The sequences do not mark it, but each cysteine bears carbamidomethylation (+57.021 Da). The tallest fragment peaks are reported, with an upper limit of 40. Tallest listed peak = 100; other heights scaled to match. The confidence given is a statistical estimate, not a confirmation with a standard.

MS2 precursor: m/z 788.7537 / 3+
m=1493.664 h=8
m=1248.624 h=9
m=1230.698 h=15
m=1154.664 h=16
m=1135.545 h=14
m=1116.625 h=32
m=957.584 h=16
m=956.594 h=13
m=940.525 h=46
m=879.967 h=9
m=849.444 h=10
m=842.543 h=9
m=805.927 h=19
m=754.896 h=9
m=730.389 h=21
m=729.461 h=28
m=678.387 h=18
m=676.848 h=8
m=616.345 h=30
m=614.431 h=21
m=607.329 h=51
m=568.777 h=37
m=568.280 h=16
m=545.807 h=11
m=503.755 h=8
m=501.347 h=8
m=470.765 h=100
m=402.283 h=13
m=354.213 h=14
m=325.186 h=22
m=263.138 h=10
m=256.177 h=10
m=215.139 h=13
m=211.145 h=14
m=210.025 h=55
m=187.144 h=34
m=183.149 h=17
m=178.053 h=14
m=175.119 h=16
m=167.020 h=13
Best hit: VRHVDPSTNELCNLDLVKVR
Conf.: confident, 99%
Next best: nothing close
Modifications: only the fixed ones
Calculated monoisotopic mass: 2363.2380 Da
Error: +0.6 ppm
Intensity explained: 30%
Precursor neutral mass: 2363.239 Da
Peak identities:
  607.329 b5
  1116.625 y9
  729.461 y6
  614.431 y5
  175.119 y1
  568.280 b10^2
  1135.545 b10
  956.594 y8
  402.283 y3
  256.177 b2
  1248.624 b11
  842.543 y7
  503.755 b9^2
  501.347 y4

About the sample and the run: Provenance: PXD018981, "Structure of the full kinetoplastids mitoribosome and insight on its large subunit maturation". Species listed for the study: Leishmania tarentolae and Trypanosoma cruzi cruzi. Proteins precipitated in cold ammonium acetate/methanol, digested with trypsin, analysed by nanoLC-MS/MS on a Q Exactive Plus with EASY-nanoLC 1000, label-free. Protein digestion was performed with trypsin.